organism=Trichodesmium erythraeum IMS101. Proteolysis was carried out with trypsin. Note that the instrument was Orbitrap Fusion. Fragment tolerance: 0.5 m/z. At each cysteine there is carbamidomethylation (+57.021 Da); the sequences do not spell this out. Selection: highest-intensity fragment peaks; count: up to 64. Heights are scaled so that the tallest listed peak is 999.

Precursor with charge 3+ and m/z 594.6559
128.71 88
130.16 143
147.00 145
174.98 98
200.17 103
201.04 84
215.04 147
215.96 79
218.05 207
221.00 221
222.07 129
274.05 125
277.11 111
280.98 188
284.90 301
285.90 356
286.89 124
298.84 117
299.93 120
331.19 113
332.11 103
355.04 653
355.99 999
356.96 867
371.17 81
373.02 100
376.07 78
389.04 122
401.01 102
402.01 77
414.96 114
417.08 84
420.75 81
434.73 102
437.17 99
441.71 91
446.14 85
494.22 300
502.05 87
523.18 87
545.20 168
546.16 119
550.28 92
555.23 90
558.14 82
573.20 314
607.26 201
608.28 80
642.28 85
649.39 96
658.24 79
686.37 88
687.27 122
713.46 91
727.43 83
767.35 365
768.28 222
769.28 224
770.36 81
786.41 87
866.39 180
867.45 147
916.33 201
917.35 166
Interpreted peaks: 147.00 y1 +K, 218.05 y2 +A, 331.19 y3 +L, 494.22 y4 +Y, 607.26 y5 +I, 767.35 y6 +C, 866.39 y7 +V, 371.17 b3 +KLE, 573.20 b5 +AM, 686.37 b6 +L, 916.33 b8 +TE, 555.23 b5-H2O, 545.20 a5, 658.24 a6, 608.28 y5 M+1, 768.28 y6 M+1
First choice: KLEAMLTEVCIYLAK, probability 99%
Formula: C80H136N18O23S2; Theoretical neutral mass: 1780.9467 Da; Error: -0.5 ppm; Matched intensity: 26%